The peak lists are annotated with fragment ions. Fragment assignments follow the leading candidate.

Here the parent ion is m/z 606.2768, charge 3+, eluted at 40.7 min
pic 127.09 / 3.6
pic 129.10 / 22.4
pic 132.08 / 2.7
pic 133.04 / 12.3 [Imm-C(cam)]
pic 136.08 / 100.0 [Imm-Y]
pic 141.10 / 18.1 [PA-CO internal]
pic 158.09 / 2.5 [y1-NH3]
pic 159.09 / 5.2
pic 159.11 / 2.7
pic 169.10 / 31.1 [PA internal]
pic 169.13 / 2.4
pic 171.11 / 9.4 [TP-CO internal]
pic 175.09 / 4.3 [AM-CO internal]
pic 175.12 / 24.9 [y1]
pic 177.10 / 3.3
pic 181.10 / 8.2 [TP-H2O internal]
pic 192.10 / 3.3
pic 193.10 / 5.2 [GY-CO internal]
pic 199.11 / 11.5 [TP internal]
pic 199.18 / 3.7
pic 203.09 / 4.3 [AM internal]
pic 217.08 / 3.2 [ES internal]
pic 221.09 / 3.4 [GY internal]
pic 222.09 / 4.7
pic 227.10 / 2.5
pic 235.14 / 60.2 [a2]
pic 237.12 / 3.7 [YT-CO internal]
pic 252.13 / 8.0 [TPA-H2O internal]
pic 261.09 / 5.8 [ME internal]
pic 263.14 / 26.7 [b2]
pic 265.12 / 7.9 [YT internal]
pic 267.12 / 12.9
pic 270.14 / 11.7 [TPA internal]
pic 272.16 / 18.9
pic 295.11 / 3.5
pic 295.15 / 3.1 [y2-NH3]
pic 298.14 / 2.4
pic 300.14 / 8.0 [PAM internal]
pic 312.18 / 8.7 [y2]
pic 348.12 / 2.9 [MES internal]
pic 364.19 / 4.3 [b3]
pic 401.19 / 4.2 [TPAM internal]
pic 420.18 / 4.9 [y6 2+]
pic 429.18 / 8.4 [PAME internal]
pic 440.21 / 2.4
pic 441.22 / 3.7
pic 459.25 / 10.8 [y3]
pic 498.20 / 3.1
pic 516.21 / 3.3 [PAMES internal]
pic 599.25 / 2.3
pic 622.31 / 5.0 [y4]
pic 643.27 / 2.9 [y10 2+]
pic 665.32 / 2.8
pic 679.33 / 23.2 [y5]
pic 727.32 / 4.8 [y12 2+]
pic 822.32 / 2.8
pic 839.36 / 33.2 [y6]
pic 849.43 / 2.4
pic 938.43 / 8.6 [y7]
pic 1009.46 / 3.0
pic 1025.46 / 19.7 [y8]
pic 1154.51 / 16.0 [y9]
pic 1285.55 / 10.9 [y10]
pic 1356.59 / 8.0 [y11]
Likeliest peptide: VYTPAMESVC[+57.0215]GYFHR
Conf.: very strong
Competing matches: none found
Modified residues: carbamidomethylation on C10; Chemical formula: C81H117N21O23S2; Error: +0.7 ppm; Matched intensity: 83%; Backbone bonds with an ion: 13 of 14; Protein match: Metalloproteinase inhibitor 1 (TIMP1, P01033); Residues the ladder does not order: V1-Y2

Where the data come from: The sample derives from Homo sapiens. Sample conditions: strain: primary adipose-derived stem cells; medium: StemPro E8 serum- and albumin-free medium; time: 24 h preconditioning; method: nanoUPLC C18 reversed phase, Q Exactive Plus, positive mode, label-free. Fragmentation was done with HCD.